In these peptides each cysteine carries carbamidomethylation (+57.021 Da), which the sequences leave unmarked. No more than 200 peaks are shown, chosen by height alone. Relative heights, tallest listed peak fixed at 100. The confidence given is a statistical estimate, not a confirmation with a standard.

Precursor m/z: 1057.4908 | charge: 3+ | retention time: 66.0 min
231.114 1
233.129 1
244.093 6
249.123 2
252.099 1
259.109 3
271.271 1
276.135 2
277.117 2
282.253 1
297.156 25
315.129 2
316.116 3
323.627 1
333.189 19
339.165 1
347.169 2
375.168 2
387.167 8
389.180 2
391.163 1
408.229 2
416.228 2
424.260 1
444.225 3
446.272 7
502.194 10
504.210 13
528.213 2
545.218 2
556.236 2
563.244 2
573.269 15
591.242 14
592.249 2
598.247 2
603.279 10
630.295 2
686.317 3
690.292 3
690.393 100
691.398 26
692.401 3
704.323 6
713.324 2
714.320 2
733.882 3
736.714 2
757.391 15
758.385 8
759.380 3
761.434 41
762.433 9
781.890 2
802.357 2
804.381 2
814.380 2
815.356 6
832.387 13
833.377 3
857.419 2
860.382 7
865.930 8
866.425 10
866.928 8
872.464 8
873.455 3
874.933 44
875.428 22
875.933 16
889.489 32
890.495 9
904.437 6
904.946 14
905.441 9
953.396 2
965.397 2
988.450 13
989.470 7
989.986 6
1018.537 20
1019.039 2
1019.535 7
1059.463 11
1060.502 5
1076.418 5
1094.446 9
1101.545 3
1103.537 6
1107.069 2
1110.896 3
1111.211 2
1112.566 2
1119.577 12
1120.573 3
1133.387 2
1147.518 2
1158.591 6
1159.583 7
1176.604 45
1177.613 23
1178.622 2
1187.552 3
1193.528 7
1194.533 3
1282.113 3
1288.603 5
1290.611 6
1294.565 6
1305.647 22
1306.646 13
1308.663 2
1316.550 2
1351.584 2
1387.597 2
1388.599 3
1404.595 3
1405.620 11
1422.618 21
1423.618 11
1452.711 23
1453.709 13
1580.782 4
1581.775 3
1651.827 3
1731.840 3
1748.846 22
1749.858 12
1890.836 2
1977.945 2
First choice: EFQDAPYNEVTGAPAQFEGTEQAPFLGSR[Methyl]
Chance of being right: 0.99
Other possibilities: -
Formula: C141H204N36O48
Precursor mass error: -3.9 ppm
Matched intensity: 79%
Bonds covered: 20 of 28
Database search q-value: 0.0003
Protein match: Death-inducer obliterator 1 (DIDO1, Q9BTC0)
Organism: Homo sapiens
Matched peaks: 244.09 [internal-QD]; 249.12 [a2]; 259.11 [b2-H2O]; 276.14 [internal-FQ]; 277.12 [b2]; 297.16 [internal-PAQ]; 315.13 [internal-QDA]; 333.19 [y3]; 347.17 [internal-AQF]; 375.17 [internal-PYN]; 387.17 [b3-H2O]; 391.16 [internal-FQD]; 444.23 [internal-PAQF]; 446.27 [y4]; 502.19 [b4-H2O]; 504.21 [internal-PYNE]; 563.24 [a5]; 573.27 [internal-PAQFE]; 591.24 [b5]; 592.25 [b5 iso1]; 603.28 [internal-PYNEV]; 690.39 [y6]; 691.40 [y6 iso1]; 692.40 [y6 iso2]; 704.32 [internal-PYNEVT]; 761.43 [y7]; 762.43 [y7 iso1]; 781.89 [y14-H2O^2+]; 865.93 [y16-H2O^2+]; 866.43 [y16-NH3^2+]; 866.93 [y16-NH3^2+ iso1]; 872.46 [y8-NH3]; 874.93 [y16^2+]; 875.43 [y16^2+ iso1]; 875.93 [y16^2+ iso2]; 889.49 [y8]; 890.50 [y8 iso1]; 965.40 [b8]; 989.47 [y19^2+]; 1018.54 [y9]; 1019.54 [y9 iso1]; 1076.42 [b9-H2O]; 1094.45 [b9]; 1103.54 [y21^2+]; 1119.58 [y10]; 1120.57 [y10 iso1]; 1158.59 [y11-H2O]; 1159.58 [y11-NH3]; 1176.60 [y11]; 1177.61 [y11 iso1]; 1178.62 [y11 iso2]; 1193.53 [b10]; 1194.53 [b10 iso1]; 1282.11 [y24-NH3^2+]; 1288.60 [y12-NH3]; 1290.61 [y24^2+]; 1294.57 [b11]; 1305.65 [y12]; 1306.65 [y12 iso1]; 1351.58 [b12]; 1404.60 [b13-H2O]; 1422.62 [b13]; 1423.62 [b13 iso1]; 1452.71 [y13]; 1453.71 [y13 iso1]; 1580.78 [y14]; 1581.78 [y14 iso1]; 1651.83 [y15]; 1731.84 [y16-NH3]; 1748.85 [y16]; 1749.86 [y16 iso1]; 1977.95 [y19]

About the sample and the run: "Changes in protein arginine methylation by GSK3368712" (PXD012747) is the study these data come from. Sample origin: Homo sapiens. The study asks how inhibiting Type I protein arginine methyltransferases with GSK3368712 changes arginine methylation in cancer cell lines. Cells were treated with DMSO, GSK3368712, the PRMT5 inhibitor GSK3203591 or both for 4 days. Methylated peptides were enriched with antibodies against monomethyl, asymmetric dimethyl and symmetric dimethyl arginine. The protease here was trypsin. Note that fragmentation was by HCD.